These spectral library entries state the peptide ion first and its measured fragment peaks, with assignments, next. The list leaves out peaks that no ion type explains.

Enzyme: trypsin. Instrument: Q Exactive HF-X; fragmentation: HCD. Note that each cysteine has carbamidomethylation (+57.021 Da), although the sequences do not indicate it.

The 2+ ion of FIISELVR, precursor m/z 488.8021
120.083 51 immonium F
173.131 1 int. IS-CO
175.122 7 y1+
201.127 2 int. IS
233.168 84 a2+
257.164 2 y2-NH3+
261.163 26 b2+
274.191 2 y2+
312.158 1 int. ISE-H2O
330.170 4 int. ISE
370.250 1 y3-NH3+
387.277 6 y3+
429.240 1 int. SELV
443.257 1 int. IISE
516.321 7 y4+
585.345 1 y5-H2O+
603.355 45 y5+
698.430 2 y6-H2O+
716.440 100 y6+
829.525 6 y7+
Estimated confidence: firm, 99%

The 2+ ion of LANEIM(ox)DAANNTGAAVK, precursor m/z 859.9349
147.115 29 y1+
157.136 30 a2+
185.131 70 b2+
243.138 22 int. EI
244.096 62 int. NE
246.185 25 y2+
299.176 40 b3+
315.136 23 int. ANE
317.223 29 y3+
357.181 34 int. NEI
400.223 25 a4+
411.194 22 b4-NH3+
428.219 100 b4+
445.284 26 y5+
513.311 18 a5+
541.307 21 b5+
546.331 19 y6+
660.375 23 y7+
774.423 46 y8+
845.460 63 y9+
916.499 44 y10+
1031.525 70 y11+
1114.562 39 y12-CH4SO+
1178.563 97 y12+
1227.648 16 y13-CH4SO+
1291.651 31 y13+
Estimated confidence: firm, 99%